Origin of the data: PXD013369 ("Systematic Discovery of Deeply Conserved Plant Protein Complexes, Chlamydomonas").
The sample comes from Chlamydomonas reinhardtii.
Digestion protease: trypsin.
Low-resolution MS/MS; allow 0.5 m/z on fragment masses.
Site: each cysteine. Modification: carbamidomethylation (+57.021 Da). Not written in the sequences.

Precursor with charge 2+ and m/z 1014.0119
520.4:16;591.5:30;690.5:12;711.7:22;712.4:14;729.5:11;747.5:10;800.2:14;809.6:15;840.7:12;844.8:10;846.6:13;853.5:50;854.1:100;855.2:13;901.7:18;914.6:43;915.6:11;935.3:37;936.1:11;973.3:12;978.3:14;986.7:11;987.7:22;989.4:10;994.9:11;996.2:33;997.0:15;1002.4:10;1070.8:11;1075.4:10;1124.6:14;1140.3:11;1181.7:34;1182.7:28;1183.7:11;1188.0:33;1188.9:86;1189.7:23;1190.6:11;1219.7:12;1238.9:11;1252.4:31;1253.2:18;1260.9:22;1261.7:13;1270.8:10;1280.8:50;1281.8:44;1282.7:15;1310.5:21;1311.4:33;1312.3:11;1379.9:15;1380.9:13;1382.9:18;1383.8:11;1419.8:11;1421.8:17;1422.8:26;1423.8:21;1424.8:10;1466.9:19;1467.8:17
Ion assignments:
520.4,y4
591.5,y5
690.5,y6
729.5,b8-18
747.5,b8
846.6,b9
853.5,y16(2+)
935.3,y17(2+)
1181.7,y10
1182.7,y10 iso1
1280.8,y11
1281.8,y11 iso1
1379.9,y12
1380.9,y12 iso1
1466.9,y13
1467.8,y13 iso1
Leading candidate: SAYPAASVVCETTVAFVVR
Assignment confidence: 99%
Modifications: only the fixed ones | Monoisotopic mass: 2026.0194 Da | Backbone bonds with an ion: 9 of 18 | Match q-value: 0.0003 | Species: Chlamydomonas reinhardtii